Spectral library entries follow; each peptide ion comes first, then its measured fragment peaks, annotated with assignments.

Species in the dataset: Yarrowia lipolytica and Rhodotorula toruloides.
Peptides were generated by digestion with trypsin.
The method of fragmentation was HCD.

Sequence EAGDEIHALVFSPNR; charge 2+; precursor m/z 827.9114
110.0703	5	H immonium
118.6227	1	?
136.0743	3	?
147.0942	2	?
165.9957	2	?
166.9818	2	?
173.0906	2	a2
175.1175	5	y1
178.3199	13	?
184.7398	3	?
194.5585	2	?
198.3774	2	?
213.0831	2	?
217.1315	2	?
302.0985	3	GDE internal
334.0052	2	?
355.1236	6	b4-H2O
369.1284	2	?
369.1827	3	y3-NH3
373.1321	3	b4
386.2114	9	y3
473.2445	14	y4
484.1618	5	b5-H2O
502.1750	6	b5
520.7827	13	y9 2+
570.2352	3	?
577.3267	5	y10 2+
587.2684	5	a6
615.2516	4	b6
620.3132	29	y5
641.8483	8	y11 2+
654.8276	4	?
706.3090	3	?
719.3802	27	y6
724.3196	6	a7
727.8702	11	y13 2+
734.3066	9	b7-H2O
752.3168	17	b7
763.3939	8	y14 2+
789.0610	5	?
809.8970	3	?
818.9047	100	precursor-H2O 2+
819.4468	5	?
823.3539	14	b8
832.4637	30	y7
903.5019	47	y8
918.4337	5	b9-H2O
934.4786	3	?
936.4397	14	b9
1017.4978	3	b10-H2O
1035.5084	12	b10
1040.5590	52	y9
1108.4657	3	?
1124.4589	3	?
1153.6537	8	y10
1182.5835	8	b11
1251.6000	4	b12-H2O
1269.5776	3	?
1282.6979	4	y11
Confidence in the match: 0.99

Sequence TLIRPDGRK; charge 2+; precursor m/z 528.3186
132.0742	1	?
136.0743	1	?
178.3209	4	?
187.1422	4	a2
215.1375	3	b2
232.1390	4	?
239.2454	1	?
360.2336	13	y3
392.3581	2	?
429.2145	2	?
442.2578	2	?
449.7185	11	?
455.2652	8	b8 2+
464.2710	100	?
484.3191	3	b4
506.3063	5	?
519.2308	3	?
519.3139	45	precursor-H2O 2+
519.3990	2	?
519.8069	17	precursor-NH3 2+
572.3132	4	y5
696.4036	18	b6
799.1028	2	?
1064.6429	2	?
Confidence in the match: 0.95

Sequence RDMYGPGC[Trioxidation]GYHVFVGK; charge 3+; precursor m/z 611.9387
110.0711	13	H immonium
120.0808	15	F immonium
129.1021	22	y1-H2O
130.0861	13	y1-NH3
136.0755	29	Y immonium
147.1126	17	y1
157.1334	23	?
175.1187	10	?
178.3182	13	?
185.1286	12	?
186.1241	14	y2-H2O
201.0700	10	?
204.1345	68	y2
215.1398	9	?
233.1657	10	?
272.1363	15	b2
303.2034	21	y3
343.7044	33	y6 2+
357.2500	11	?
358.1515	11	GYH internal
375.1812	8	a3
403.1773	28	b3
425.2376	11	y7 2+
448.2566	12	?
449.2604	31	?
450.2730	35	y4
453.7470	100	y8 2+
483.2690	10	?
529.2463	13	y9 2+
538.2490	23	a4
549.3418	25	y5
566.2418	78	b4
578.6117	16	?
584.3310	28	?
584.6195	18	?
594.2595	11	?
602.3329	13	?
602.8109	28	?
604.3099	11	?
605.9426	15	precursor-H2O 3+
606.2817	45	y11 2+
623.2640	88	b5
634.7938	49	y12 2+
643.2418	16	b11 2+
678.7791	11	?
686.3967	22	y6
692.7787	14	b12 2+
716.3241	15	y13 2+
750.3790	12	?
751.3840	26	?
765.4006	26	?
777.3407	29	b7
820.3789	61	?
821.4048	21	?
822.4202	21	?
836.4348	11	?
846.3586	22	?
906.4899	10	y8
951.4784	10	?
962.4778	14	?
1037.4838	15	?
1038.4945	50	?
1065.4609	16	?
1114.4978	14	y10
Confidence in the match: 0.90